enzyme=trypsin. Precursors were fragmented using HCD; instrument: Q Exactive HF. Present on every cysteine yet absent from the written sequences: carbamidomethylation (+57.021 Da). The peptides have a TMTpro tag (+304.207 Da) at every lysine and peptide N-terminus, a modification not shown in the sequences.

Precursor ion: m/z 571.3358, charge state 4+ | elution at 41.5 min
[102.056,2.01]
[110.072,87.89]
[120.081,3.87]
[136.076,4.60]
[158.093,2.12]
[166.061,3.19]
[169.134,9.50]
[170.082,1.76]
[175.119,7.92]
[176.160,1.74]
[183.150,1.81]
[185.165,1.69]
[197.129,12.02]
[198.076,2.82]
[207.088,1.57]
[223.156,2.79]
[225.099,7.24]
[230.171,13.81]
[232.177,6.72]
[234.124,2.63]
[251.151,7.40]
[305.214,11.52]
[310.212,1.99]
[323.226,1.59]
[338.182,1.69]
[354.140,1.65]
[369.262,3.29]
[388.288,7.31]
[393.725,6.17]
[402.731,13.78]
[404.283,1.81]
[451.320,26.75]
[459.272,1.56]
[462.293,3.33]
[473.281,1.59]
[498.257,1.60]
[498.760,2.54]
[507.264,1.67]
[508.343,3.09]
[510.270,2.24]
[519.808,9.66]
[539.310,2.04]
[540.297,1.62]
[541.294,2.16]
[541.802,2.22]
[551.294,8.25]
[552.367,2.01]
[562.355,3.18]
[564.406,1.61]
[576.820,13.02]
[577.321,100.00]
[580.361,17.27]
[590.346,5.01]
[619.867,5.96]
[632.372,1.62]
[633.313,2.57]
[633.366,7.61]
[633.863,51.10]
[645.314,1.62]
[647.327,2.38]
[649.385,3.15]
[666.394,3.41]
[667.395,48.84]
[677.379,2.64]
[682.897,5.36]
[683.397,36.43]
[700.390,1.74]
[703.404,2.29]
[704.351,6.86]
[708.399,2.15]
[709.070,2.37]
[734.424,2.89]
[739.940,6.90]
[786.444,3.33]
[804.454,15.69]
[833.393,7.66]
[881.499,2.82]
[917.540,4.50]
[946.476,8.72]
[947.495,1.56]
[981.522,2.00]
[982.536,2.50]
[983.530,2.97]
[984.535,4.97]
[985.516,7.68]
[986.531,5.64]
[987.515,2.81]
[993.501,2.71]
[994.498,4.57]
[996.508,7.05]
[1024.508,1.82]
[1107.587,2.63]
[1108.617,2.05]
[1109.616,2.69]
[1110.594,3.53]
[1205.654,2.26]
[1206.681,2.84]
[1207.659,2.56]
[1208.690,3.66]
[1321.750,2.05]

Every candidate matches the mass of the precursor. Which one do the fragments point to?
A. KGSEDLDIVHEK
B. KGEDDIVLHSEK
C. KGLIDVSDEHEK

KGEDDIVLHSEK, option B.

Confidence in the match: firm, 99%
Identified fragments: 102.056: imm(E), 110.072: imm(H), 207.088: internal-HS-H2O, 223.156: internal-LH-CO, 225.099: internal-HS, 251.151: internal-LH, 305.214: cleaved tag, 338.182: internal-LHS, 354.140: internal-HSE, 369.262: b1 2+, 393.725: y4-H2O 2+, 402.731: y4 2+, 451.320: y1, 459.272: y5 2+, 462.293: b3 2+, 519.808: b4 2+, 539.310: b9 3+, 562.355: y2-H2O, 577.321: b5 2+, 580.361: y2, 633.863: b6 2+, 649.385: y3-H2O, 667.395: y3, 683.397: b7 2+, 739.940: b8 2+, 786.444: y4-H2O, 804.454: y4, 917.540: y5